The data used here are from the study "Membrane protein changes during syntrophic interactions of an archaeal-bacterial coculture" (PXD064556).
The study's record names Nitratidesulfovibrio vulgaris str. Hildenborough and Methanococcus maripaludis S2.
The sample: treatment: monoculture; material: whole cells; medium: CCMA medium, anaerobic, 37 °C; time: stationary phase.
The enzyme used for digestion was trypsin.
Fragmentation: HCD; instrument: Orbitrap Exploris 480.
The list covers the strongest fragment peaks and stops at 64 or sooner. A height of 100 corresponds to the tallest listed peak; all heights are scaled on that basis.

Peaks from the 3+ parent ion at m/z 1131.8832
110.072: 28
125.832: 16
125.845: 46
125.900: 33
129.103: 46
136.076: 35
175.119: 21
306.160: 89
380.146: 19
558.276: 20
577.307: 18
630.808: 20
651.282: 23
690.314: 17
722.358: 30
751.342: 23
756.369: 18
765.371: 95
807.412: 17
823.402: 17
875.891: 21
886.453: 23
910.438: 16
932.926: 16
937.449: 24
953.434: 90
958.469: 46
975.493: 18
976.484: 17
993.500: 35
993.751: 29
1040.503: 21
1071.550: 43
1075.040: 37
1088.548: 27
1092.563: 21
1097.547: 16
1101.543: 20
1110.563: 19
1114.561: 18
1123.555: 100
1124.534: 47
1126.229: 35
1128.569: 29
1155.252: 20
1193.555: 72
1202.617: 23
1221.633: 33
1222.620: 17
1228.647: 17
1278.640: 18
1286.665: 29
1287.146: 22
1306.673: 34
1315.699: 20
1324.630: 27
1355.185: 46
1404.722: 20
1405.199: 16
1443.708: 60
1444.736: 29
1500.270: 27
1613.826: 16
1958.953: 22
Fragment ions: Imm-H at 110.072, y1-H2O at 129.103, b8 at 823.402, b15 2+ at 875.891, b9 at 910.438, y9-NH3 at 958.469, y9 at 975.493, y10-NH3 at 1071.550, parent-NH3 3+ at 1126.229, y11 at 1202.617, y12 at 1315.699
Top candidate: DSVGDIVHSWDSEHWLSKINLMNDLGNLAK (confidence 30%); DSVGDIVHSWDSEHWISKINLMNDLGNLAK (confidence 30%)